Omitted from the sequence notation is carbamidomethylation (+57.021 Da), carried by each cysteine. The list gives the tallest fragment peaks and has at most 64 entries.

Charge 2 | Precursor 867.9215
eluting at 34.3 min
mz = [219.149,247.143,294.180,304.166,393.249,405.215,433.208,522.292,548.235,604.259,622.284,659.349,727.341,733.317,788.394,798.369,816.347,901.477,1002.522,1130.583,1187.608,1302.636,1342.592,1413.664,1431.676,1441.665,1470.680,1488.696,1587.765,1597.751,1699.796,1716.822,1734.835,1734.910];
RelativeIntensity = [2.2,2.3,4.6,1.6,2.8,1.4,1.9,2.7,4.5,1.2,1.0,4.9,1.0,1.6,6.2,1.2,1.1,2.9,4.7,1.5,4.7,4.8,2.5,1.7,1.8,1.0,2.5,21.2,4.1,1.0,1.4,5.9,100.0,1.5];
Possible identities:
1) FVGEDGQTIEHEVFK - 0.99
Theoretical neutral mass: 1733.8261 Da
Explained intensity: 93%
Bond coverage: 13 of 14
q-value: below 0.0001
Protein match: Isocitrate dehydrogenase [NADP] (CCNA_02607, A0A0H3C9I5)
Location: 156-170
Taxon: Caulobacter vibrioides
Measured neutral mass: 1733.828 Da
Peak identities: 219.149 a(2) | 247.143 b(2) | 294.180 y(2) | 304.166 b(3) | 393.249 y(3) | 405.215 a(4) | 433.208 b(4) | 522.292 y(4) | 548.235 b(5) | 659.349 y(5) | 733.317 b(7) | 788.394 y(6) | 816.347 b(8)-H2O | 901.477 y(7) | 1002.522 y(8) | 1130.583 y(9) | 1187.608 y(10) | 1302.636 y(11) | 1342.592 b(12) | 1413.664 y(12)-H2O | 1431.676 y(12) | 1441.665 b(13) | 1470.680 y(13)-H2O | 1488.696 y(13) | 1587.765 y(14) | 1734.835 precursor

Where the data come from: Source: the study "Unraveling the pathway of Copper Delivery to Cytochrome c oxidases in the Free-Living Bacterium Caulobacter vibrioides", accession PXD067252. Species of origin: Caulobacter vibrioides NA1000. Recorded for this sample: strain: NA1000; material: whole cells. Proteolysis: trypsin. The instrument in this experiment was timsTOF Pro.